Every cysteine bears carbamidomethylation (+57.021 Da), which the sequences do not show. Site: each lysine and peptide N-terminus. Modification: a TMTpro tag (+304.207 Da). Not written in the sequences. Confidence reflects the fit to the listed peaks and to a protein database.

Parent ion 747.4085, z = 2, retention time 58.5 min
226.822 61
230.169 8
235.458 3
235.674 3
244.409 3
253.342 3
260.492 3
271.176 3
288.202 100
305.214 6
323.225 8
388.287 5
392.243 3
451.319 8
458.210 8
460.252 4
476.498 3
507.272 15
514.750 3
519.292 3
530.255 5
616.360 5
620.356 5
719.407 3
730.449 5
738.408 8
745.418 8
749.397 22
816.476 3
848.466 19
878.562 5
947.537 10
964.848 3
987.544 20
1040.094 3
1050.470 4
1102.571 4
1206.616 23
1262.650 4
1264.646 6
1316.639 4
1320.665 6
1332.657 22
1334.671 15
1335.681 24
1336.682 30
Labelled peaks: y2 = 288.20, y4 = 460.25, y7 = 745.42, y9 = 987.54, y10 = 1102.57, b1 = 392.24, b2 = 507.27, b3 = 620.36, b4 = 749.40, b5 = 848.47, b6 = 947.54, b9 = 1206.62, y2-NH3 = 271.18, y5-NH3 = 530.26, p-H2O²⁺ = 738.41, whole tag = 305.21
Candidate sequences:
1) SDIEVVSGDIR: 0.99
Mods: only the fixed ones; Elemental formula: C57[13C]7H109N15[15N]2O23; Precursor mass error: -2.2 ppm; Cleavages seen: 8 of 10; Taxon: Bdellovibrio bacteriovorus

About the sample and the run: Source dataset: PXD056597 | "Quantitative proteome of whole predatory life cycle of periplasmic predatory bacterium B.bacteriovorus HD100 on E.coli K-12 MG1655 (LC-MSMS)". The biological source of the sample is Bdellovibrio bacteriovorus HD100. Sample conditions: strain: HD100 and K-12 MG1655; material: cell pellet; genotype: wild type; medium: Ca/HEPES buffer. Protease: trypsin. MS used: Orbitrap Fusion Lumos.